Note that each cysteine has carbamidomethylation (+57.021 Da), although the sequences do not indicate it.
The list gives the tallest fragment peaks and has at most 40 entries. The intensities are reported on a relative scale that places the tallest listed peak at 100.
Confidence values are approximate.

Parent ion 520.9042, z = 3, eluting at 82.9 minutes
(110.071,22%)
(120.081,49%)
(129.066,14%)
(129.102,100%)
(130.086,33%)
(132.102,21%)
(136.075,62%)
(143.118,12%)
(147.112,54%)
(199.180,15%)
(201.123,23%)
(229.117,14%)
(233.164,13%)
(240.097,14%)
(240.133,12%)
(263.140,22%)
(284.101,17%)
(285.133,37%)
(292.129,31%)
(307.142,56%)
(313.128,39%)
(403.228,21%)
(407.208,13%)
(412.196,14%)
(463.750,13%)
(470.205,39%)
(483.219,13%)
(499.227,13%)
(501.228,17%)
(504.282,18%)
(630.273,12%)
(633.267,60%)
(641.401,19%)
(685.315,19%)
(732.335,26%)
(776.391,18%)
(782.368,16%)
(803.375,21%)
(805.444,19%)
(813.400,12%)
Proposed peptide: QADSVEQAVYYCK, confident, 99%
Error: -1.2 ppm
From protein: Activity-dependent neuroprotector homeobox protein (ADNP, Q9H2P0)
Location: 156-168
Organism: Homo sapiens
Residues whose order the peaks leave open: Q1-V5
Ion assignments: 129.102 = y1-H2O, 130.086 = y1-NH3, 136.075 = imm(Y), 147.112 = y1, 307.142 = y2, 470.205 = y3, 483.219 = b5-H2O, 501.228 = b5, 630.273 = b6, 633.267 = y4, 732.335 = y5, 803.375 = y6

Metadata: Taxon: Homo sapiens. Sample conditions: strain: K562; treatment: none (nuclear proteome); extract: nuclear extract, FASP digest; method: label-free, SAX fractionation; fraction: SAX pH 8. Proteolytic enzyme: trypsin. These are HCD spectra.